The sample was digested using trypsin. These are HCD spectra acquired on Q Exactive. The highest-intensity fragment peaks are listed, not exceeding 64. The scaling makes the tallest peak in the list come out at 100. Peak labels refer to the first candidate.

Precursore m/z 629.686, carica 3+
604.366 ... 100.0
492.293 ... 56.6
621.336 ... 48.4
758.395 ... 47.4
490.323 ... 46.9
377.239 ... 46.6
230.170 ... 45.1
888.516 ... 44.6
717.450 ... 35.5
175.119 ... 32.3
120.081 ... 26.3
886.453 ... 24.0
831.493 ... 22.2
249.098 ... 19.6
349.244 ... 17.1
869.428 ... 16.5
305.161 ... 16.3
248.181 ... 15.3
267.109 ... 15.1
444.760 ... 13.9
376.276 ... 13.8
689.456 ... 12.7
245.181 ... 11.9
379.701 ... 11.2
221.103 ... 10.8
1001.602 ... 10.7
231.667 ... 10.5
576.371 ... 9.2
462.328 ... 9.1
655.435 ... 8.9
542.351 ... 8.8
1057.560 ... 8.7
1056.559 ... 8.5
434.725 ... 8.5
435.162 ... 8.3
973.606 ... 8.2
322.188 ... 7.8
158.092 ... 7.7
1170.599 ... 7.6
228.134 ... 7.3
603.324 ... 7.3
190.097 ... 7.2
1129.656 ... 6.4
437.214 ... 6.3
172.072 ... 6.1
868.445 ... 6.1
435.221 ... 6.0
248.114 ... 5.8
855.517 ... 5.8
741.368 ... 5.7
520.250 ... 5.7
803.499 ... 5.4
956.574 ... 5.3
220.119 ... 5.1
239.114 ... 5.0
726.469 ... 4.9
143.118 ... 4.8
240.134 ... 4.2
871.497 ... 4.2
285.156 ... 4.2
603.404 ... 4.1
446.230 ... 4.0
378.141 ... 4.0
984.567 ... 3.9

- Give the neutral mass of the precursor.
  Applying (m/z − 1.00728) × 3 yields 1886.036 Da.

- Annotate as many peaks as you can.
  F immonium (120.081); y1-17 (158.092); int(NG) (172.072); y1 (175.119); int(IN) (228.134); tag ion (230.170); int(HE-28) (239.114); int(HE-18) (249.098); int(HE) (267.109); int(LNG) (285.156); y2-17 (305.161); y2 (322.188); a1 (349.244); b1 (377.239); y6^2 (379.701); y7-18^2 (434.725); y7-17^2 (435.221); int(HEGI) (437.214); a2 (462.328); b2 (490.323); y4 (492.293); a3 (576.371); y5-18 (603.324); b3 (604.366); y5 (621.336); a4 (689.456); b4 (717.450); y6-17 (741.368); y6 (758.395); a5 (803.499); b5 (831.493); y7-18 (868.445); y7-17 (869.428); y7 (886.453); b6 (888.516); a7 (973.606); b7-17 (984.567); b7 (1001.602); y9 (1056.559); y9+i (1057.560); b8 (1129.656); y10 (1170.599)

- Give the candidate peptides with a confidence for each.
  (tmt)-FINLNGLQHEGIFR
Estimated probability: 99%
Could also be: none
Likely also present: (tmt)-IQALAEETAQNLK(tmt) [z=3] - y1 (376.276); b3 (542.351); y3 (603.404); b4 (655.435); b5 (726.469); b6 (855.517)